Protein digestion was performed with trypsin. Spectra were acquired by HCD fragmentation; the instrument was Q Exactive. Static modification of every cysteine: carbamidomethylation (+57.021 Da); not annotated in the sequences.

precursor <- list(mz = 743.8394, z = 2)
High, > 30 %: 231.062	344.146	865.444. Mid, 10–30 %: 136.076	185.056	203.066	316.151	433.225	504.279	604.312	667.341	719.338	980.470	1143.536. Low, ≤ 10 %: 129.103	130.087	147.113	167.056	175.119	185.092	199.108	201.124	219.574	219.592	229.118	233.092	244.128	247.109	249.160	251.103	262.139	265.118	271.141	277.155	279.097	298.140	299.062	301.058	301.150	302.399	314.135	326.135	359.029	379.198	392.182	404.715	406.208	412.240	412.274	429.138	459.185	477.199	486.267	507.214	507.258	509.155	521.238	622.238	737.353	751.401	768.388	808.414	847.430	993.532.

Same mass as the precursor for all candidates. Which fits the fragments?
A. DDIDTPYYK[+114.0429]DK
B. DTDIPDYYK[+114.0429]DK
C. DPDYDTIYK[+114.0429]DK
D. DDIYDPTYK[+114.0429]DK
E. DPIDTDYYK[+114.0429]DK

It is D, DDIYDPTYK[+114.0429]DK. b and y ions with a match: 7 for A, 4 for B, 4 for C, 13 for D and 4 for E.

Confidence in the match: 0.99
Peaks accounted for:
ion	m/z
y1	147.113
y2	262.139
y3	504.279
y4	667.341
y5	768.388
y6	865.444
y6(2+)	433.225
y7	980.470
y8	1143.536
b2	231.062
b3	344.146
b4	507.214
b5	622.238
y1-18	129.103
y1-17	130.087
y2-18	244.128
y3-18	486.267
y6-18	847.430
b3-18	326.135
a2	203.066
a3	316.151
int(PT)	199.108
int(DI-28)	201.124
int(DI)	229.118
int(TY-18)	247.109
int(IY-28)	249.160
int(YD-28)	251.103
int(TY)	265.118
int(IY)	277.155
int(YD)	279.097
int(DPT)	314.135
int(DIY)	392.182
int(YK[+114.0429])	406.208
int(YDPT)	477.199
int(TYK[+114.0429])	507.258
int(YK[+114.0429]D)	521.238
int(PTYK[+114.0429])	604.312
int(PTYK[+114.0429]D)	719.338
immonium Y	136.076